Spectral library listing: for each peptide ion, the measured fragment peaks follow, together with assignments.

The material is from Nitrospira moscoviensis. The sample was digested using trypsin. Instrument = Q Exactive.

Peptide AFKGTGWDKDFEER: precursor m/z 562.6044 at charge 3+
120.081 73 immonium F
129.103 100
130.066 7
131.082 2 int. GT-CO
132.081 3
136.076 3
141.066 2 int. GT-H2O
141.103 2
156.077 3
158.093 4 y1-NH3
159.077 3 int. GT
159.092 20 immonium W
169.097 2
173.129 2
175.119 24 y1
183.150 5
186.124 3 int. KG
191.118 41 a2
198.088 3
201.124 2
209.091 2
211.144 3
216.114 4 int. GW-CO
219.114 4 b2
226.119 7
235.108 3
244.108 4 int. GW
244.131 5 int. DK
246.157 18
269.126 3
276.172 6 int. FK
279.132 6
287.136 2 y2-NH3
304.162 29 y2
356.172 2
374.181 3
404.233 2 b4
412.202 4 y6 2+
426.721 3
433.205 6 y3
484.559 2
508.250 4
517.204 2
530.276 2
580.274 27 y4
591.266 6 y9 2+
621.338 3
641.790 4 y10 2+
645.301 5
661.295 3 y11-H2O 2+
670.301 15 y11 2+
695.300 31 y5
718.390 9
725.842 3 y12-NH3 2+
734.350 10 y12 2+
760.329 3
823.397 15 y6
825.430 4
852.433 7
853.437 7
938.415 14 y7
1124.501 3 y8
1181.527 4 y9
1339.591 3 y11
Assignment confidence: 99%